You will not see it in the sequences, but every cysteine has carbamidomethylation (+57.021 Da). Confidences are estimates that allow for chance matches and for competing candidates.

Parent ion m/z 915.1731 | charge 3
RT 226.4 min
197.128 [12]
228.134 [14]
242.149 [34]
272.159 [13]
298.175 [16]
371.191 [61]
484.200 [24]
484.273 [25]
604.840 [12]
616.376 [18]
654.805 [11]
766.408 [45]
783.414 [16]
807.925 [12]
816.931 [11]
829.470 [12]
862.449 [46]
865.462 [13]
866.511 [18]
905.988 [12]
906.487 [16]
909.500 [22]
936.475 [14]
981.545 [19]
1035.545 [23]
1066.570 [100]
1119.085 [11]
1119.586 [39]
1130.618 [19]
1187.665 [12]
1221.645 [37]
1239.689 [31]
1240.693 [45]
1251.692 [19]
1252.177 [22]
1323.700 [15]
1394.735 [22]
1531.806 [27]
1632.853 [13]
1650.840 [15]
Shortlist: {"IQELKPDLEIAVADNLDHLTQLVR": "fairly high, 90%"}
Modifications: none
Molecular formula: C121H203N33O39
Calculated mass: 2742.4916 Da
Error: +2.1 ppm
Measured neutral mass: 2742.497 Da
Fragment ions: y5 616.376, y7 866.511, y8 981.545, y10^2 604.840, y11 1323.700, y12 1394.735, y20^2 1130.618, b2 242.149, b3 371.191, b4 484.273, b9 1066.570, b5-NH3^2 298.175, b15-NH3 1632.853, b15-NH3^2 816.931, parent-NH3^3 909.500, int NL 228.134

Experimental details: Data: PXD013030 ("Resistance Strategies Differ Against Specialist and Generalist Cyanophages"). Digest: trypsin. Spectra were acquired by HCD fragmentation; the instrument was Q Exactive.